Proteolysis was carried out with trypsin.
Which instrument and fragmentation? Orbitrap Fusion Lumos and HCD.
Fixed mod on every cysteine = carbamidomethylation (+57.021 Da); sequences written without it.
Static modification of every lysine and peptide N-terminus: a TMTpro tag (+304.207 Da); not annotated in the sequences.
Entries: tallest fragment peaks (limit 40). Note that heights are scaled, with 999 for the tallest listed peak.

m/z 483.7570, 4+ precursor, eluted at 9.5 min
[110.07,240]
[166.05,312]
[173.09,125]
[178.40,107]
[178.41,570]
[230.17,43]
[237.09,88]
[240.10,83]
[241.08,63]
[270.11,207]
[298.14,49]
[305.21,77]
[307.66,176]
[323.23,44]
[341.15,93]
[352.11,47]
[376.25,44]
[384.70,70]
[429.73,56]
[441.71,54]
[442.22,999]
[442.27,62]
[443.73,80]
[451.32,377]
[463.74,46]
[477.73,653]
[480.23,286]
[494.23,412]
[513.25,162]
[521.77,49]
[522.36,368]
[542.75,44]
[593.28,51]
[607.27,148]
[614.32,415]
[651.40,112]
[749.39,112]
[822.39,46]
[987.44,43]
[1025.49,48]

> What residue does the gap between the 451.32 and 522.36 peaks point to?
That is a gap of 71.04, so it matches alanine (A) (residue mass 71.04).

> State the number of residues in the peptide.
Residue count: 13.

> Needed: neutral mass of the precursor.
It comes to 1930.999 Da, via (m/z − 1.00728) × 4.

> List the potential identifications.
HGDPGDAAQQEAK, probability 99%

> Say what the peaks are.
451.32 = y1; 522.36 = y2; 651.40 = y3; 442.27 = b1; 614.32 = b3; 307.66 = b3++; 384.70 = b5++; 442.22 = b6++; 477.73 = b7++; 1025.49 = b8; 513.25 = b8++; 270.11 = internal GDP; 341.15 = internal PGDA; 110.07 = imm H; 305.21 = whole tag

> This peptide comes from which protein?
Programmed cell death protein 5 (PDCD5, O14737), residues 21 to 33.